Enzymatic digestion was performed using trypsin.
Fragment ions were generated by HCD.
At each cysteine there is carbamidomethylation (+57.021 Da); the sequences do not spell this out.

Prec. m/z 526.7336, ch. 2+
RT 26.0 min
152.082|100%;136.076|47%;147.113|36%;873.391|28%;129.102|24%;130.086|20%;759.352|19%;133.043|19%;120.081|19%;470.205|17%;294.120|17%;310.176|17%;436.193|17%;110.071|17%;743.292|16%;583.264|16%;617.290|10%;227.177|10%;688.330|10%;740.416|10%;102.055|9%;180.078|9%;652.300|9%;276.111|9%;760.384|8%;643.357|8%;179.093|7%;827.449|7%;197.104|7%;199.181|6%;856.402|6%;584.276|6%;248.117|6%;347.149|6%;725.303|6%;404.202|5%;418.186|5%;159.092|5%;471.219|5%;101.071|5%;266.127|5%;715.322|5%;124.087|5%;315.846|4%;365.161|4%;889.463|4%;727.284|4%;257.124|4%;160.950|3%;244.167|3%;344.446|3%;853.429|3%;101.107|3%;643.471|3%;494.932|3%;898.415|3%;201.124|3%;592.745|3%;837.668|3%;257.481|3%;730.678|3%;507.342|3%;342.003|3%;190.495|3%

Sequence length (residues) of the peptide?
A total of 8 residues.

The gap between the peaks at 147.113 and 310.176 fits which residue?
The two peaks differ by 163.063; this matches tyrosine (Y), residue mass 163.063.

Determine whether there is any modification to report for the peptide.
Yes. What should be reported: acetylation on the N-terminus.

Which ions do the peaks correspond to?
y_1 at 147.11, y_2 at 310.18, y_3 at 470.21, y_6 at 759.35, y_7 at 873.39, b_1 at 180.08, b_2 at 294.12, b_3 at 365.16, b_4 at 436.19, b_5 at 583.26, b_6 at 743.29, y_1-H2O at 129.10, y_1-NH3 at 130.09, b_2-H2O at 276.11, b_3-H2O at 347.15, b_4-H2O at 418.19, a_1 at 152.08, a_2 at 266.13, int. NAA at 257.12, imm. K at 101.11, imm. H at 110.07, imm. F at 120.08, imm. C(cam) at 133.04, imm. Y at 136.08

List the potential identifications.
* [+42.0106]-HNAAFCYK (99%)